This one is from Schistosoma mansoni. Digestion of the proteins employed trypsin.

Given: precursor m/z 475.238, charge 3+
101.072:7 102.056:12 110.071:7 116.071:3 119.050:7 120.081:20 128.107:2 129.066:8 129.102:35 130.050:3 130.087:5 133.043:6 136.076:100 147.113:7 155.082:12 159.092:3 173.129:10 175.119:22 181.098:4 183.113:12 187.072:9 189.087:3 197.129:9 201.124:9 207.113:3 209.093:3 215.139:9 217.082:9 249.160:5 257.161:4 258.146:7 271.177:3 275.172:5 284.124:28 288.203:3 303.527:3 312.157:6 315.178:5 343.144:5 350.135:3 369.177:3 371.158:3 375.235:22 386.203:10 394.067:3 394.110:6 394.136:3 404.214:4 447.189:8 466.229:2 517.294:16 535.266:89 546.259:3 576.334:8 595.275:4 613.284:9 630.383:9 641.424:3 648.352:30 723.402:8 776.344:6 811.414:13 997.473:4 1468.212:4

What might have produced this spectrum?
VTEPGEYLC[+57.0215]SIR
ID confidence: fairly high, 90%

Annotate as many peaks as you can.
imm. E = 102.056, imm. C(cam) = 133.043, imm. Y = 136.076, int PG = 155.082, a2 = 173.129, y1 = 175.119, b2-H2O = 183.113, int GE = 187.072, b2 = 201.124, y2-NH3 = 271.177, int EPG = 284.124, y2 = 288.203, b3-H2O = 312.157, int GEY = 350.135, y3 = 375.235, int PGEY = 447.189, b5-H2O = 466.229, y4 = 535.266, b6-H2O = 595.275, b6 = 613.284, y5 = 648.352, b7 = 776.344, y6 = 811.414, y8 = 997.473

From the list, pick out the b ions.
b2, b6 and b7.

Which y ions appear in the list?
y1, y2, y3, y4, y5, y6 and y8.